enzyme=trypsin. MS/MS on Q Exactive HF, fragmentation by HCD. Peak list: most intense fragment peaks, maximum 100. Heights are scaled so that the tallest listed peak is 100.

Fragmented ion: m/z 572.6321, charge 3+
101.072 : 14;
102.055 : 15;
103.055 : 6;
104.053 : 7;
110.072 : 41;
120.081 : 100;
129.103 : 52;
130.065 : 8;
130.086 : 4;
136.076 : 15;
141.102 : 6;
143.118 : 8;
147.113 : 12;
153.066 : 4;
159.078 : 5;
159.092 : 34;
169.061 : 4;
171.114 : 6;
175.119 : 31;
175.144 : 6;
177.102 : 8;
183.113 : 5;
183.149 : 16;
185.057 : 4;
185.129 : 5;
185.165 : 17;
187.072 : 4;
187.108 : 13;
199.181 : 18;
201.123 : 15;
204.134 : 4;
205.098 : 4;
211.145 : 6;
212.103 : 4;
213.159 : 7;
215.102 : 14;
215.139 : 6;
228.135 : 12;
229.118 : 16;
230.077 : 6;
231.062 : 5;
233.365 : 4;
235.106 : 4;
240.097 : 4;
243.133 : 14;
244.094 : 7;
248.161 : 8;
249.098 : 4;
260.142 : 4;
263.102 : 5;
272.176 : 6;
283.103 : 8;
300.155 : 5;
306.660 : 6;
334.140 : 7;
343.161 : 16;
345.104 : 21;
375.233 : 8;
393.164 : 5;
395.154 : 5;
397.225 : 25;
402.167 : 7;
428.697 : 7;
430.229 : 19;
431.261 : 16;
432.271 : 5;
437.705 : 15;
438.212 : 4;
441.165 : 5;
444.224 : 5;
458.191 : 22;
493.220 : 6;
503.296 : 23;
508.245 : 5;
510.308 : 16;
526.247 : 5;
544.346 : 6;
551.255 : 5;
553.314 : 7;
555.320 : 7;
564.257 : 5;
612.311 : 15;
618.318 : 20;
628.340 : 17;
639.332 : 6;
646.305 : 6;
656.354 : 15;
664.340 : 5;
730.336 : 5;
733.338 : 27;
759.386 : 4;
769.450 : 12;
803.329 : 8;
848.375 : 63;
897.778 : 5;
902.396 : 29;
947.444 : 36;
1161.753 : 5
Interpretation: MKPIWIVDDDQSIR (prob. 0.99)
PTMs: none | Theoretical neutral mass: 1714.8712 Da | Precursor neutral mass: 1714.874 Da
Annotated peaks: y1 = 175.119, y3 = 375.233, y4 = 503.296, y5 = 618.318, y6 = 733.338, y7 = 848.375, y8 = 947.444, b2 = 260.142, b5 = 656.354, b6 = 769.450, b5-NH3 = 639.332, internal-PIW = 397.225, internal-PIWI = 510.308, Imm-Q = 101.072, Imm-M = 104.053, Imm-W = 159.092